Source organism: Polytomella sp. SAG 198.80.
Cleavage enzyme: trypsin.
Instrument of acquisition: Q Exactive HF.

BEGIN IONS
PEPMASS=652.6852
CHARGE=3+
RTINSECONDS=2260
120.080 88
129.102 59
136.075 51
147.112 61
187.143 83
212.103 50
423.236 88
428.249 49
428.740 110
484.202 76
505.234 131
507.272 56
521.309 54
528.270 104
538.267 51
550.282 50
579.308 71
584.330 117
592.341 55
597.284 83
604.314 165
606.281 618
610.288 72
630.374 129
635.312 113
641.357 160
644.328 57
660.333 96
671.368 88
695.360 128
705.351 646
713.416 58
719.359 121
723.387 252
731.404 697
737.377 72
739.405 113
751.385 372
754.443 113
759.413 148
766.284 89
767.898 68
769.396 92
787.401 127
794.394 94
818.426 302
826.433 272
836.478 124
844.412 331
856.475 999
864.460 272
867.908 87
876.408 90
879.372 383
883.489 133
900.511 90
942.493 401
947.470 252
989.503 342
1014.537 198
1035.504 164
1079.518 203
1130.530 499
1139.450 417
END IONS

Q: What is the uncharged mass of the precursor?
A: From (m/z − 1.00728) × 3 we get 1955.034 Da.

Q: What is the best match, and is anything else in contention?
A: KLQDVFPNASPEAADLLK
Confidence: almost certain

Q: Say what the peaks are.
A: 856.475 = y8, 731.404 = b6, 942.493 = b8, 1014.537 = y10, 604.314 = y12-H2O++, 759.413 = y7, 630.374 = y6, 584.330 = b5, 428.740 = y8++, 120.080 = imm(F), 597.284 = internal PEAADL, 187.143 = y3++, 484.202 = internal PEAAD, 147.112 = y1, 129.102 = y1-H2O, 507.272 = b9++